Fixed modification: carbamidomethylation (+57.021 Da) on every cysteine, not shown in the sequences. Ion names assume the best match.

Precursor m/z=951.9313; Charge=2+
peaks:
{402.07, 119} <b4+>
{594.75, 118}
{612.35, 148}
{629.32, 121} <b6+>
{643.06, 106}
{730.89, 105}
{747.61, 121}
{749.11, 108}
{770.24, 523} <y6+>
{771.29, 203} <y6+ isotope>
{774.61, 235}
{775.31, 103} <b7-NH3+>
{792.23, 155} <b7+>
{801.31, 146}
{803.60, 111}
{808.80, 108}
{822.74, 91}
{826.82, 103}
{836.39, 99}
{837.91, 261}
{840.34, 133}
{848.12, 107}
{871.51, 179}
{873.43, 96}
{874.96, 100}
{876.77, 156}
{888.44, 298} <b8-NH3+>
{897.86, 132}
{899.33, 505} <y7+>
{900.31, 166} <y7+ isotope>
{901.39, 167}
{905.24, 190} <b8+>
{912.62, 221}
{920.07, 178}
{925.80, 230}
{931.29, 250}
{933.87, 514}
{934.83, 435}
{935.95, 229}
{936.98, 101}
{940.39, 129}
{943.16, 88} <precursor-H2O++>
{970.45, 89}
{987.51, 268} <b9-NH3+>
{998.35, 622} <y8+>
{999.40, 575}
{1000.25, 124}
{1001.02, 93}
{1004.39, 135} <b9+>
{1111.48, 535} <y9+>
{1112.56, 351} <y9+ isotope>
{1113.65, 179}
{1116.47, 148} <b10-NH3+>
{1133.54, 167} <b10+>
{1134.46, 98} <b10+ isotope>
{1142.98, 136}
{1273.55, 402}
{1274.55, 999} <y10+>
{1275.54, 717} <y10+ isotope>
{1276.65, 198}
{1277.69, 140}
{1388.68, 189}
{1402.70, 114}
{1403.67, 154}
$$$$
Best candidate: SAENNLYIVEGM(+15.99)EFDR, 0.90
Modified residues: oxidation on M12 | Elemental formula: C81H123N21O30S | Theoretical neutral mass: 1901.8465 Da | Error: +0.8 ppm | Explained intensity: 46% | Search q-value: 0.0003 | Measured neutral mass: 1901.848 Da

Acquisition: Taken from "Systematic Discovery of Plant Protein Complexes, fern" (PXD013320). The sample material stems from Ceratopteris richardii. Recorded for this sample: run type: fraction series; material: frond extract; extract: native extract, size exclusion chromatography. Proteins were subjected to digestion with trypsin. Recorded on Orbitrap Fusion. Fragments were measured at unit resolution, so match them within 0.5 m/z.